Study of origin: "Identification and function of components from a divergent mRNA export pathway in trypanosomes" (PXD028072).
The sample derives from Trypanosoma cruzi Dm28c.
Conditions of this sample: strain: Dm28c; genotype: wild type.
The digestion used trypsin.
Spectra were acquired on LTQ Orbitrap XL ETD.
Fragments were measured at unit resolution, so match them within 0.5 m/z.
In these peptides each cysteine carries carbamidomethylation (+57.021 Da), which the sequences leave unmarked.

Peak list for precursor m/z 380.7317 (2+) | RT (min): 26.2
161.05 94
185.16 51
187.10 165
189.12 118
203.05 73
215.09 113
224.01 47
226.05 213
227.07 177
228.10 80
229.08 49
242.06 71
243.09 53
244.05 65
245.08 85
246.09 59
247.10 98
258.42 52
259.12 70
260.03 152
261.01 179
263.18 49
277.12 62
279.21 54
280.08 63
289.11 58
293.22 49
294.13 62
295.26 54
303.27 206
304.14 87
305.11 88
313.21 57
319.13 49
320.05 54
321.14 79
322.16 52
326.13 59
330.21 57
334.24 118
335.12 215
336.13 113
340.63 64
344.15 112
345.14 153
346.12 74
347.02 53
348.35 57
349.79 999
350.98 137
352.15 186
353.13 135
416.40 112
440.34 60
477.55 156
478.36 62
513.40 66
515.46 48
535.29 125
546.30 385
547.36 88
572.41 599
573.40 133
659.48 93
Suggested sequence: TSGVLGVK
Probability: 99%
PTMs: none | Precursor error: -0.3 ppm | Share of listed intensity explained: 20% | Backbone bonds with an ion: 4 of 7 | Neutral mass: 759.449 Da
Assignments: y3 +GVK (303.27), y4 +L (416.40), y6 +GV (572.41), y7 +S (659.48), b2 +TS (189.12), b4 +GV (345.14), b5-H2O (440.34), a2 (161.05), y6+i (573.40)